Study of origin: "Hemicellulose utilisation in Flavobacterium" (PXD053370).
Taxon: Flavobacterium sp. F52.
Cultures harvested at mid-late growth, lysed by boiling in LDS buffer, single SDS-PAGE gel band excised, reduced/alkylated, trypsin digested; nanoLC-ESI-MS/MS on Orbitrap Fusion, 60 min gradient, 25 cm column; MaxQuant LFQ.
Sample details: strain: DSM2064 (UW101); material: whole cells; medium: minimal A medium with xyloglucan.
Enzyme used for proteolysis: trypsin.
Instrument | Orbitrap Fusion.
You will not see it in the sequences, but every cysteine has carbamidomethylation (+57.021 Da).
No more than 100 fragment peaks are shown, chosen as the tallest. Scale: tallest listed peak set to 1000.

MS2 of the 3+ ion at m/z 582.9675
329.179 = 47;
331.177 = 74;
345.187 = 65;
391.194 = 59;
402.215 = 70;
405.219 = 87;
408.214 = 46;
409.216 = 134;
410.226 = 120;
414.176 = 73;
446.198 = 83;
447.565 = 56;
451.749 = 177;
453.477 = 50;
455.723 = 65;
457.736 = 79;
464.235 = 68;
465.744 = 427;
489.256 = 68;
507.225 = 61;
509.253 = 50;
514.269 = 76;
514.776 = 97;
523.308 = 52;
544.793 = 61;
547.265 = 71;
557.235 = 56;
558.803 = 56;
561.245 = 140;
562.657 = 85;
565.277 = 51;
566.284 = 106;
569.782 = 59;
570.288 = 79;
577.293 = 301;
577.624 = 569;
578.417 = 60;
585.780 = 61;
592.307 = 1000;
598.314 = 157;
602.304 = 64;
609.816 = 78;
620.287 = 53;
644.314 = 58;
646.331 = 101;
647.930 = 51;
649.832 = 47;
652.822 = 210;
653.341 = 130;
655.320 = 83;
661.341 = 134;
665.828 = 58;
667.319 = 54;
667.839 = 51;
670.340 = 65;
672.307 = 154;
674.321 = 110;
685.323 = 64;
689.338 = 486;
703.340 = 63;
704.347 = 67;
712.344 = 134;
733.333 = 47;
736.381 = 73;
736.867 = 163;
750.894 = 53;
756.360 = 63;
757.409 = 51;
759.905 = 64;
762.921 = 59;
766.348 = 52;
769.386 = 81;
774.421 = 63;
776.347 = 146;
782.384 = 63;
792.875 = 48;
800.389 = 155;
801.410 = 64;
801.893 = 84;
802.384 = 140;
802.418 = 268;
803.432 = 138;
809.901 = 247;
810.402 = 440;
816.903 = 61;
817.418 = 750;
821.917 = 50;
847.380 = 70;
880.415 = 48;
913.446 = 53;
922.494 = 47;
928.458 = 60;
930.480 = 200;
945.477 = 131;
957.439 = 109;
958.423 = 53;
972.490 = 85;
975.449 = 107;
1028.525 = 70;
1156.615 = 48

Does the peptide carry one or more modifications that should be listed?
None.

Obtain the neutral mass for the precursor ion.
The expression (m/z − 1.00728) × 3 evaluates to 1745.881 Da.

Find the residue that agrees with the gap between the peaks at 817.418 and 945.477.
The residue matching the gap of 128.059 is glutamine (Q), residue mass 128.059.

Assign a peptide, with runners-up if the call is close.
KFEFHIQPQPSFNK (99%)

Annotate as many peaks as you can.
y5+ = 592.307, y7+ = 817.418, precursor-NH3+++ 13C = 577.624, b5+ = 689.338, y13++ 13C = 810.402, b7++ = 465.744, precursor-NH3+++ = 577.293, b6+ = 802.418, y13++ = 809.901, b7+ = 930.480, y10++ = 598.314, y7-NH3+ = 800.389, b5-NH3+ = 672.307, int FEFH = 561.245, y7++ = 409.216, b11-H2O++ = 661.341, y8+ = 945.477, b8++ 13C = 514.776, b9-NH3++ 13C = 570.288, b8++ = 514.269, int EFH = 414.176, y8-H2O++ = 464.235, b11++ = 670.340, y6-NH3+ = 703.340, y8-NH3+ = 928.458, y3-NH3+ = 391.194, b9-NH3++ = 569.782, b7-NH3+ = 913.446

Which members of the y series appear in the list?
y5, y7, y8, y10 and y13.

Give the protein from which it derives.
Transcription-repair-coupling factor (mfd, A0ABY0LAE3, Flavobacterium anhuiense), residues 321 to 334.

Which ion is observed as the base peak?
That peak, m/z 592.307, is y5+: the last 5 residues (PSFNK), charge 1+.

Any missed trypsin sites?
1, C-terminal to K1.